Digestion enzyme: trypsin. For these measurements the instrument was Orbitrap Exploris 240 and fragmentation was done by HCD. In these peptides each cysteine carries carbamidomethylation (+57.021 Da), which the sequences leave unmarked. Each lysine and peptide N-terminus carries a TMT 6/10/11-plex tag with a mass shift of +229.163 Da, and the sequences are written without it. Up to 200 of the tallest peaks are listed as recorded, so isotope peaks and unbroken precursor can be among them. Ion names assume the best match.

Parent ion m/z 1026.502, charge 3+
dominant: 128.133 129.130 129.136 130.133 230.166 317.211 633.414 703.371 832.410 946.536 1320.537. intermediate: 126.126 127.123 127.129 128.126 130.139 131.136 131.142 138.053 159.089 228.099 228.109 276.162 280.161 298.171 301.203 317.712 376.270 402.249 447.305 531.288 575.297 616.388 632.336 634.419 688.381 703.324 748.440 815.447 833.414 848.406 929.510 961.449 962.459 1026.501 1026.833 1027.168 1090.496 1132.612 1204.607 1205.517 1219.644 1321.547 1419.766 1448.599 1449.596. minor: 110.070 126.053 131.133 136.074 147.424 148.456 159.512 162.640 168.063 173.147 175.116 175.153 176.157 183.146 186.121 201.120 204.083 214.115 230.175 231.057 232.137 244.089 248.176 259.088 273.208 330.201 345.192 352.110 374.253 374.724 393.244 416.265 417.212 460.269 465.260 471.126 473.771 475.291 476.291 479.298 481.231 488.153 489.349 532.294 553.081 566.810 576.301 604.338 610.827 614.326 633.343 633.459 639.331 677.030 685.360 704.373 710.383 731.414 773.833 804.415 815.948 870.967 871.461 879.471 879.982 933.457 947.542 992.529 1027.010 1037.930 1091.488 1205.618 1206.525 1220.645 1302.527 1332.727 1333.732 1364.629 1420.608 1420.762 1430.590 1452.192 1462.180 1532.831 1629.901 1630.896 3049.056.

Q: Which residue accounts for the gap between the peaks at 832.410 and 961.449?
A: Spacing 129.039 -> glutamate (E), residue mass 129.043.

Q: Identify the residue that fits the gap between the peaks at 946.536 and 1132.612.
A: The two peaks differ by 186.076; this matches tryptophan (W), residue mass 186.079.

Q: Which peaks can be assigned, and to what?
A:
376.27	y1 +K
633.41	y3 +TR
317.21	y3++
748.44	y4 +N(+0.98)
374.72	y4++
946.54	y6 +PT
473.77	y6++
1132.61	y7 +W
566.81	y7++
1219.64	y8 +S
1332.73	y9 +L
1419.77	y10 +S
710.38	y10++
1532.83	y11 +L
1629.90	y12 +P
815.45	y12++
879.47	y13++ +Q
301.20	b1 +A
402.25	b2 +T
531.29	b3 +E
632.34	b4 +T
703.37	b5 +A
832.41	b6 +E
961.45	b7 +E
1090.50	b8 +E
1205.52	b9 +D
1320.54	b10 +D
1448.60	b11 +Q
616.39	y3-NH3
731.41	y4-NH3
929.51	y6-NH3
465.26	y6-NH3++
870.97	y13-NH3++
614.33	b4-H2O
685.36	b5-H2O
1302.53	b10-H2O
1430.59	b11-H2O
273.21	a1
374.25	a2
604.34	a4
804.42	a6
933.46	a7
1420.61	a11
1026.50	precursor+++
201.12	internal LS
231.06	internal DD
244.09	internal DQ
259.09	internal EE
280.16	internal PLS-H2O
298.17	internal PLS
488.15	internal EDDQ
159.09	imm(W)
230.17	intact tag
126.13	tag reporter
127.12	tag reporter
127.13	tag reporter
128.13	tag reporter
128.13	tag reporter
129.13	tag reporter
129.14	tag reporter
130.13	tag reporter
130.14	tag reporter
131.13	tag reporter
131.14	tag reporter
131.14	tag reporter
317.71	y3++ isotope
532.29	b3 isotope
633.34	b4 isotope
634.42	y3 isotope
704.37	b5 isotope
815.95	y12++ isotope
833.41	b6 isotope
871.46	y13-NH3++ isotope
947.54	y6 isotope
962.46	b7 isotope
1026.83	precursor+++ isotope
1027.17	precursor+++ 2nd isotope
1206.53	b9 isotope
1220.65	y8 isotope
1321.55	b10 isotope
1333.73	y9 isotope
1420.76	y10 isotope
1449.60	b11 isotope
1630.90	y12 isotope

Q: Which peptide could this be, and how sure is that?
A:
#1 ATETAEEEDDQPLSLSWPTN(+0.98)TRK: 0.99

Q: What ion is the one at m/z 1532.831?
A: m/z 1532.831 represents y11, namely the last 11 residues (LSLSWPTNTRK), charge 1+.